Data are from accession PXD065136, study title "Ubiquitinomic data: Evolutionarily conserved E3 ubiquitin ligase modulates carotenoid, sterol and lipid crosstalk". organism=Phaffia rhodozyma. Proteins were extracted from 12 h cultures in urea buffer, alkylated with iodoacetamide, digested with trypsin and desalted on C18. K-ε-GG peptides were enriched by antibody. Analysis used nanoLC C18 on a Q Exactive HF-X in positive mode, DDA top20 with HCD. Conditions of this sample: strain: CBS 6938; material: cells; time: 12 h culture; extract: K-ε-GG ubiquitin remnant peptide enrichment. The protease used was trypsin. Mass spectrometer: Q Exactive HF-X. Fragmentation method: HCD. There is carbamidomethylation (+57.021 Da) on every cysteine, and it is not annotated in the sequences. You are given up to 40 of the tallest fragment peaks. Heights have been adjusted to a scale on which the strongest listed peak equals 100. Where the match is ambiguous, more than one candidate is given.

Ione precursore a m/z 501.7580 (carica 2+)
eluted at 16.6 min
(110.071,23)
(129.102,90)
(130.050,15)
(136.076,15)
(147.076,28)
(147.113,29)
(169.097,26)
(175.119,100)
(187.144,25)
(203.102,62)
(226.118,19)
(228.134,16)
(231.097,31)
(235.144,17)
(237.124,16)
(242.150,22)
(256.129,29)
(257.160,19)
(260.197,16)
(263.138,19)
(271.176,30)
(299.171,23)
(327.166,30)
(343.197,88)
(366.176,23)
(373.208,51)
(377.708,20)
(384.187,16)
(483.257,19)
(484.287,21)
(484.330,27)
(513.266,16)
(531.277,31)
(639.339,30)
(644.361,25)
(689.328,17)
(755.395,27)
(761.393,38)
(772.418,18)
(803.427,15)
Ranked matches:
* TEQIGTPEK	very strong, 99%
Theoretical neutral mass: 1001.5029 Da
Matched intensity: 38%
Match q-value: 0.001
From protein: DNA polymerase alpha subunit B (A0A0F7SKZ1)
Location: 164-172
Order not fixed by the main ion series: T1-E2, G5-T6, P7-E8
Matched peaks:
| m/z | ion |
|---|---|
| 129.102 | y1-H2O |
| 147.113 | y1 |
| 203.102 | a2 |
| 231.097 | b2 |
| 256.129 | int GTP |
| 299.171 | int QIG |
| 373.208 | y3 |
| 377.708 | y7-H2O++ |
| 513.266 | y5-H2O |
| 531.277 | y5 |
| 644.361 | y6 |
| 755.395 | y7-NH3 |
| 772.418 | y7 |